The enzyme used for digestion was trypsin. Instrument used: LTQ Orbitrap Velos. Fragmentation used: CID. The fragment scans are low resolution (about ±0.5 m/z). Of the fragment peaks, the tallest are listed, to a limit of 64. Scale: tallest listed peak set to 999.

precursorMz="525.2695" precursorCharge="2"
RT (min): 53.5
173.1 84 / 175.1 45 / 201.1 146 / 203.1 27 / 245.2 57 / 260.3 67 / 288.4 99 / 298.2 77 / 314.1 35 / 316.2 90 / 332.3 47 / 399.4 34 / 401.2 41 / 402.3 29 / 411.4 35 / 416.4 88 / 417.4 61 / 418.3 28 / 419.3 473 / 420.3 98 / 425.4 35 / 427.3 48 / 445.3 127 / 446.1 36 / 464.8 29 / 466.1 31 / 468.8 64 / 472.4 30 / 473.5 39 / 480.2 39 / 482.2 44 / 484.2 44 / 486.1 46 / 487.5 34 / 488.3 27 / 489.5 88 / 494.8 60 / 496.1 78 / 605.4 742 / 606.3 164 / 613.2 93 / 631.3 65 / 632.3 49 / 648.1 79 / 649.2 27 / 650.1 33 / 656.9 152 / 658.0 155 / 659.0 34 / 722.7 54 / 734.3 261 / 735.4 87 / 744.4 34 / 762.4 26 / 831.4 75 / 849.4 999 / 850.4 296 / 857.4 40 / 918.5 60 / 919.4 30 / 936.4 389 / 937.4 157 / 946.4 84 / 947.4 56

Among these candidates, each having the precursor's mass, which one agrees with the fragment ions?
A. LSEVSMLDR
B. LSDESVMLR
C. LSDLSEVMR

The answer is LSDESVMLR, option B.

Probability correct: 99%
Annotated peaks: {"175.1": "y1", "288.4": "y2", "419.3": "y3", "605.4": "y5", "734.3": "y6", "849.4": "y7", "936.4": "y8", "201.1": "b2", "316.2": "b3", "445.3": "b4", "631.3": "b6", "762.4": "b7", "831.4": "y7-H2O", "416.4": "y7-H2O++", "918.5": "y8-H2O", "298.2": "b3-H2O", "744.4": "b7-H2O", "857.4": "b8-H2O", "173.1": "a2", "420.3": "y3 isotope", "446.1": "b4 isotope", "606.3": "y5 isotope", "735.4": "y6 isotope", "850.4": "y7 isotope", "937.4": "y8 isotope"}